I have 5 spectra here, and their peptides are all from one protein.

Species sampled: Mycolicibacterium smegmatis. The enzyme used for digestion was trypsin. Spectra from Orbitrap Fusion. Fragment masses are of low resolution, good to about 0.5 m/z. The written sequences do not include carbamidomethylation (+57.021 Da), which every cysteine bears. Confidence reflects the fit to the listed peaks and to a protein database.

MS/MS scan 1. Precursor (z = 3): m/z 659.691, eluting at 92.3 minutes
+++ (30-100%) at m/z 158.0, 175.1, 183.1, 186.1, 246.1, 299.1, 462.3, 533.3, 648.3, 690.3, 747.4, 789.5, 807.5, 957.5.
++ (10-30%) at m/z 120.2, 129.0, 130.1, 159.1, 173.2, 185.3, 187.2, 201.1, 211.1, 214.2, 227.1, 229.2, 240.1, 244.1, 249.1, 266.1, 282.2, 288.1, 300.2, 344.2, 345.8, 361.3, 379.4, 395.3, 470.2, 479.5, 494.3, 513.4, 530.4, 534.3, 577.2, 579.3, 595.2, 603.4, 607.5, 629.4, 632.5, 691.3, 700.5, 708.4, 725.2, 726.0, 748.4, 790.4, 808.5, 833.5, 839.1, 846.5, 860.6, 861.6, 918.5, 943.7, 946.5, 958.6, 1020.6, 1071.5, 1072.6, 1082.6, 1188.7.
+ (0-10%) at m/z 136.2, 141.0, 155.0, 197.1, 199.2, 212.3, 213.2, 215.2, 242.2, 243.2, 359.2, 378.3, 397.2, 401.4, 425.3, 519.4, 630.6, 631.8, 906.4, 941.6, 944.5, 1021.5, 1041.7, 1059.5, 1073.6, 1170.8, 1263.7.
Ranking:
- HQIDLTVVNPLVDATWR	99%
Annotation: 159.1 (immonium W), 175.1 (y1), 266.1 (b2), 344.2 (y2-NH3), 361.3 (y2), 462.3 (y3), 479.5 (y8²⁺), 494.3 (b4), 533.3 (y4), 579.3 (a5), 648.3 (y5), 690.3 (b6-H2O), 708.4 (b6), 747.4 (y6), 748.4 (y6 isotope), 789.5 (b7-H2O), 807.5 (b7), 808.5 (b7 isotope), 860.6 (y7), 957.5 (y8), 958.6 (y8 isotope), 1020.6 (b9), 1021.5 (b9 isotope), 1071.5 (y9), 1072.6 (y9 isotope), 1170.8 (y10)

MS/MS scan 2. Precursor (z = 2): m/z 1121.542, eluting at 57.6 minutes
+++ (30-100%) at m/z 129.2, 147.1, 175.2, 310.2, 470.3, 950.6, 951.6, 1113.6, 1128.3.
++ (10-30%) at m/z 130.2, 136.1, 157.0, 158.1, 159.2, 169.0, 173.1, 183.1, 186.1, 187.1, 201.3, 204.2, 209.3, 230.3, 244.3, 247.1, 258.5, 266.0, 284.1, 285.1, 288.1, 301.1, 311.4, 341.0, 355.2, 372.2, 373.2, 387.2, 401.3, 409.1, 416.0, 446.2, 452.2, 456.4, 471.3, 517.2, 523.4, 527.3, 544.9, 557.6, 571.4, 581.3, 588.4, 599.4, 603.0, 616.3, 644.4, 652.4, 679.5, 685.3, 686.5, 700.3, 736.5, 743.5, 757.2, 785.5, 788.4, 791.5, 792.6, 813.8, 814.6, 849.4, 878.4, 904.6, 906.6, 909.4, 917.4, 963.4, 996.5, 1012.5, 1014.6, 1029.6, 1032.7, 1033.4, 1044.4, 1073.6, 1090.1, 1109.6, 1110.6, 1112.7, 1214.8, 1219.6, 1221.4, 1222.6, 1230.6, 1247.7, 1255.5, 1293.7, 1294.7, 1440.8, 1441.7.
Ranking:
- VTTENAWFAARPSGTEDVYK	99%
Annotation: 129.2 (y1-H2O), 136.1 (immonium Y), 147.1 (y1), 159.2 (immonium W), 173.1 (a2), 183.1 (b2-H2O), 284.1 (b3-H2O), 310.2 (y2), 409.1 (y3), 517.2 (a5), 527.3 (b5-H2O), 616.3 (b6), 849.4 (y15²⁺), 906.6 (y16²⁺), 1112.7 (precursor-H2O²⁺), 1222.6 (y11), 1230.6 (b11-NH3), 1247.7 (b11), 1293.7 (y12), 1294.7 (y12 isotope), 1440.8 (y13)

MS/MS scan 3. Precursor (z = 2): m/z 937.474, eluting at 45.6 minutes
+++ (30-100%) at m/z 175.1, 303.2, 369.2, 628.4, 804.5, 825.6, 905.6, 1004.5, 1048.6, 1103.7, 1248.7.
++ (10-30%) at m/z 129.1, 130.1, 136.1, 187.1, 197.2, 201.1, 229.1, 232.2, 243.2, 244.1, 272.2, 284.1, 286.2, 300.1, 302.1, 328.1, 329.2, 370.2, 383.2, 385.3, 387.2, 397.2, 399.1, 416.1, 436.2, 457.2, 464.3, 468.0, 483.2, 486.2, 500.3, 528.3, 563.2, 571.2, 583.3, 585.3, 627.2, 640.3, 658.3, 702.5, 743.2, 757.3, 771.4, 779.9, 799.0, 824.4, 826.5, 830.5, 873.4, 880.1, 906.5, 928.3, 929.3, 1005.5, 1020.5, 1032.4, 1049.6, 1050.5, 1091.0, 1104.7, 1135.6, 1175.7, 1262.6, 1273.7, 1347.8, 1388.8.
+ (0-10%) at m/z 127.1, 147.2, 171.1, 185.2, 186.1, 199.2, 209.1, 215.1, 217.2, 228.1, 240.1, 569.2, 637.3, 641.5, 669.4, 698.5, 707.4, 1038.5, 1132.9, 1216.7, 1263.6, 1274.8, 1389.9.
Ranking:
- EGDLADGIVVTPSHNPPR	99%
Annotation: 175.1 (y1), 187.1 (b2), 272.2 (y2), 284.1 (b3-H2O), 302.1 (b3), 369.2 (y3), 370.2 (y3 isotope), 387.2 (a4), 397.2 (b4-H2O), 483.2 (y4), 486.2 (b5), 583.3 (b6-H2O), 628.4 (y12-H2O²⁺), 640.3 (b7-H2O), 641.5 (b7-H2O isotope), 658.3 (b7), 707.4 (y6), 771.4 (b8), 804.5 (y7), 905.6 (y8), 906.5 (y8 isotope), 1004.5 (y9), 1005.5 (y9 isotope), 1103.7 (y10), 1104.7 (y10 isotope), 1216.7 (y11), 1273.7 (y12), 1274.8 (y12 isotope), 1388.8 (y13), 1389.9 (y13 isotope)

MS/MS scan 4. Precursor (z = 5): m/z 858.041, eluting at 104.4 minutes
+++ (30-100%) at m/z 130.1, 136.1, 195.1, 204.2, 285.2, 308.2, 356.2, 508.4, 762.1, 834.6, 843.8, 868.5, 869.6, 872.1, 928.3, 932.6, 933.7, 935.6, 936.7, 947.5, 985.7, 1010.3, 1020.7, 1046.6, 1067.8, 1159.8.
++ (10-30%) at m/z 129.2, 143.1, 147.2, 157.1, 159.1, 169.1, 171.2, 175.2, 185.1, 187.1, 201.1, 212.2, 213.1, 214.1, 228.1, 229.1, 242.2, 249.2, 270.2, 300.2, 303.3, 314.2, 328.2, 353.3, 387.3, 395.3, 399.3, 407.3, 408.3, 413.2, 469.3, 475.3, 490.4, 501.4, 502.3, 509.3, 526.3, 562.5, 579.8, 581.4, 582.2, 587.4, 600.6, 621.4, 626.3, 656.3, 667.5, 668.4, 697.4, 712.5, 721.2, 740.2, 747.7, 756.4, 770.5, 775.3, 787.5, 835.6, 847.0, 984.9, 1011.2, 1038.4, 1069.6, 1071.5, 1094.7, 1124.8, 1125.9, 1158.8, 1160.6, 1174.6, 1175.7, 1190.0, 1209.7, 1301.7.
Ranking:
- HGIVTPDGGLLNPNHYLAVAIDYLYTHRPDWPQSTAVGK	99%
Annotation: 129.2 (y1-H2O), 130.1 (y1-NH3), 136.1 (immonium Y), 147.2 (y1), 159.1 (immonium W), 195.1 (b2), 204.2 (y2), 285.2 (y3-H2O), 303.3 (y3), 308.2 (b3), 356.2 (y4-H2O), 407.3 (b4), 475.3 (y5), 508.4 (b5), 509.3 (b5 isotope), 762.1 (b15²⁺), 770.5 (y8-NH3), 787.5 (y8), 843.8 (b16²⁺), 872.1 (y15²⁺), 935.6 (b18²⁺), 947.5 (b10), 1010.3 (y17²⁺), 1020.7 (b20²⁺), 1067.8 (y18²⁺), 1159.8 (y20²⁺), 1174.6 (b12), 1175.7 (b12 isotope), 1301.7 (y23²⁺)

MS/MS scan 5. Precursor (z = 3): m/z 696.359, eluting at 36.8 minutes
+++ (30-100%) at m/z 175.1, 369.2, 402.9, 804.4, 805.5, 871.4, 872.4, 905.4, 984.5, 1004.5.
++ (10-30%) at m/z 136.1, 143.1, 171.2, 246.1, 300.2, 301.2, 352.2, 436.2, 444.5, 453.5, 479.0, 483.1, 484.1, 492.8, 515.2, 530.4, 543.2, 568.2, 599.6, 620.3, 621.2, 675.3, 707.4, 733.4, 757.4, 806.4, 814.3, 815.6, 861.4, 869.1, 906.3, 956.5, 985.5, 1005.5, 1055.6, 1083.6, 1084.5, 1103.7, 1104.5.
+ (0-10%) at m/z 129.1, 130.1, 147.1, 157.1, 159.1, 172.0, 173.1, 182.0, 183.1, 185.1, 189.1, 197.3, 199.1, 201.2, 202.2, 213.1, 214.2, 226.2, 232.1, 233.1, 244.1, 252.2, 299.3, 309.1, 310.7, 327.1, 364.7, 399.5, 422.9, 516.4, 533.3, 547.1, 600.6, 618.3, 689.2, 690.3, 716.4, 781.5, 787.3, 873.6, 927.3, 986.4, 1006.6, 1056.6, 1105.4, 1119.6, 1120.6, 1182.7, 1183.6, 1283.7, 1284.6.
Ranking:
- GREGDLADGIVVTPSHNPPR	99%
Annotation: 157.1 (y1-H2O), 175.1 (y1), 185.1 (y3²⁺), 310.7 (y5²⁺), 352.2 (y3-NH3), 369.2 (y3), 402.9 (y7²⁺), 436.2 (b9²⁺), 483.1 (y4), 492.8 (b10²⁺), 515.2 (b5), 533.3 (b11-H2O²⁺), 620.3 (y5), 707.4 (y6), 804.4 (y7), 805.5 (y7 isotope), 814.3 (b8), 871.4 (b9), 872.4 (b9 isotope), 905.4 (y8), 906.3 (y8 isotope), 984.5 (b10), 985.5 (b10 isotope), 1004.5 (y9), 1005.5 (y9 isotope), 1083.6 (b11), 1084.5 (b11 isotope), 1103.7 (y10), 1182.7 (b12), 1283.7 (b13)

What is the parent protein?
Phosphoglucomutase, alpha-D-glucose phosphate-specific (pgm, A0QUA6).

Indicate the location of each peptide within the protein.
GREGDLADGIVVTPSHNPPR (133-152), EGDLADGIVVTPSHNPPR (135-152), HQIDLTVVNPLVDATWR (250-266), HGIVTPDGGLLNPNHYLAVAIDYLYTHRPDWPQSTAVGK (309-347), VTTENAWFAARPSGTEDVYK (497-516).

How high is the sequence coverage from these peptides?
They cover 18% of the protein, 96 of its 544 residues.